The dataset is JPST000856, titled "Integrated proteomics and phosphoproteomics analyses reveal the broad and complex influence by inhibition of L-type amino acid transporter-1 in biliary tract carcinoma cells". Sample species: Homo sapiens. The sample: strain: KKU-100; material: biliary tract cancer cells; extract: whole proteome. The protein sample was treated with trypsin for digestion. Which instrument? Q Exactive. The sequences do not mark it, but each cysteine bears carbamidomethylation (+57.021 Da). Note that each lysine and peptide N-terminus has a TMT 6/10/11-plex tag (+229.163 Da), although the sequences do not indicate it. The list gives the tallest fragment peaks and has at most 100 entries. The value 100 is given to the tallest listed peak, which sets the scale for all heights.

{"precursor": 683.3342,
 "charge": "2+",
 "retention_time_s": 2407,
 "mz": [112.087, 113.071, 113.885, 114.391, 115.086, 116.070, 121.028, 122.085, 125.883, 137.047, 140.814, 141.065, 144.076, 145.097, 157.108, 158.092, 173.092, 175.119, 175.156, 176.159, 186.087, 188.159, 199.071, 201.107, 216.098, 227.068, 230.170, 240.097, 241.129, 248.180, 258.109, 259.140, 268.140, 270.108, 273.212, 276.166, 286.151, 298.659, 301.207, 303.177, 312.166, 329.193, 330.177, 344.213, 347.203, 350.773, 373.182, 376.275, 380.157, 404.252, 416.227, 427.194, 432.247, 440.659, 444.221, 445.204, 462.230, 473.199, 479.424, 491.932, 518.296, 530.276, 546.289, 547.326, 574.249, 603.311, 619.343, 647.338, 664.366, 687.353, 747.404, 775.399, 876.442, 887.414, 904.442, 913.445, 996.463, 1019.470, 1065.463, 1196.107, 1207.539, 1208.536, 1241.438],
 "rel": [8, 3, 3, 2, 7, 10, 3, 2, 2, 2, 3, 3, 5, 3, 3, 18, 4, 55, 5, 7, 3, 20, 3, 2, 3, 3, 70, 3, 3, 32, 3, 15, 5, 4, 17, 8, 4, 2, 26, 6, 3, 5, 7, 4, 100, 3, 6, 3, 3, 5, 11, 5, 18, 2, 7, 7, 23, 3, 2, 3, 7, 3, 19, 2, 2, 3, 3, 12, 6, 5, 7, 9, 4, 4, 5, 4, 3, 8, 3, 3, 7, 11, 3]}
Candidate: AMNTQEN(deam)ATR
Chance of being right: 99%
Modified residues: deamidation on N7 | Elemental formula: C51[13C]4H93N16[15N]O21S | Error: -1.4 ppm | Share of listed intensity explained: 67% | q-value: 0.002 | Protein match: ATP-binding cassette sub-family B member 6 (ABCB6, Q9NP58) | Observed mass: 1364.654 Da | Order not fixed by the main ion series: none
Fragment assignments:
mz,ion
347.20,y3
230.17,tag ion
175.12,y1
301.21,b1
462.23,y4
546.29,b3
432.25,b2
158.09,y1-NH3
273.21,a1
259.14,y2-NH3
647.34,b4
775.40,b5
112.09,R-NH3 immonium
1019.47,b7
276.17,y2
444.22,y4-H2O
518.30,a3
747.40,a5
445.20,y4-NH3
330.18,y3-NH3
404.25,a2
329.19,y3-H2O
904.44,b6
876.44,a6
887.41,b6-NH3
173.09,internal AT
619.34,a4
1065.46,y9
157.11,y1-H2O
240.10,internal QE-H2O
145.10,internal AT-CO
258.11,internal QE
216.10,internal NT
473.20,internal NTQE
574.25,y5-NH3